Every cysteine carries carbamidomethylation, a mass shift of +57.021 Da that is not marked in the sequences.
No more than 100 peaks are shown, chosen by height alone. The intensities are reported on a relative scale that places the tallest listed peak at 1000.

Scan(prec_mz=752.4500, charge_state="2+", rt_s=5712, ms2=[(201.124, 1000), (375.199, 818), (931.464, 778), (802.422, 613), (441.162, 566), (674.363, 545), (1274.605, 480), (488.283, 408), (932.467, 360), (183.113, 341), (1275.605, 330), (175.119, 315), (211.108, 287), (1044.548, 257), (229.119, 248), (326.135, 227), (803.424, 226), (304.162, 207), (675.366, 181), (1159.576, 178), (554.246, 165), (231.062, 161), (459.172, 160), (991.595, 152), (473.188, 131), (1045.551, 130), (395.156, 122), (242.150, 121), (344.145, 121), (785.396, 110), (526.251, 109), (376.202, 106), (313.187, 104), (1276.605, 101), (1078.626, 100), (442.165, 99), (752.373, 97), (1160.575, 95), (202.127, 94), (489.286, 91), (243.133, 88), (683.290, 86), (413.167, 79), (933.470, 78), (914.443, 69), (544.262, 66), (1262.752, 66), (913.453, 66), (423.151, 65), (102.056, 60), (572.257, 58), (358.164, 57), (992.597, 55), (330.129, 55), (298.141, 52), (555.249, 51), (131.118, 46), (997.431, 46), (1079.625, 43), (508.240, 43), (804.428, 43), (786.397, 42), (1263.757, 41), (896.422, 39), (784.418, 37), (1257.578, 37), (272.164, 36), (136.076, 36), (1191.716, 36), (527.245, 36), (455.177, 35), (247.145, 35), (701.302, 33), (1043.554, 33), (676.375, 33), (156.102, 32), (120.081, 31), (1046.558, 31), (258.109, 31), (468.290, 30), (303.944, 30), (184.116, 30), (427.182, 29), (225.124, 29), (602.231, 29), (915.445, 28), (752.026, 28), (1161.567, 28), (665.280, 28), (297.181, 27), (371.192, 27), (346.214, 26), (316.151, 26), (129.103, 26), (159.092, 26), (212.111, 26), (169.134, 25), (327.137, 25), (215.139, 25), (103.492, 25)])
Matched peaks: 175.119 is y1+, 991.595 is y9+, 242.150 is b2+, 313.187 is b3+, 1078.626 is y10+, 1262.752 is y12+, 102.056 is immonium E, 992.597 is y9+ M+1, 1079.625 is y10+ M+1, 1263.757 is y12+ M+1, 1191.716 is y11+, 468.290 is y4+, 225.124 is b2-NH3+
Proposed peptide: LQALSPELLAPVPR, highly likely, 90%
Chemical formula: C69H118N18O19; Precursor error: +2.2 ppm; Explained intensity: 9%; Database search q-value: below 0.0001; Protein match: Leucine-rich HEV glycoprotein (Lrg1, Q91XL1); Location: 97-110; Precursor neutral mass: 1502.885 Da; Residues whose order the peaks leave open: L1-Q2, P6-A10, P11-P13

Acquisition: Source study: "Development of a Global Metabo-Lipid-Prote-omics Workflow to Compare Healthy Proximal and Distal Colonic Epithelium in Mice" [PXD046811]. The sample was sourced from Mus musculus. Recorded for this sample: genotype: wild type; health: healthy. Digestion of the proteins employed trypsin. Spectra were recorded on Q Exactive HF-X using HCD fragmentation.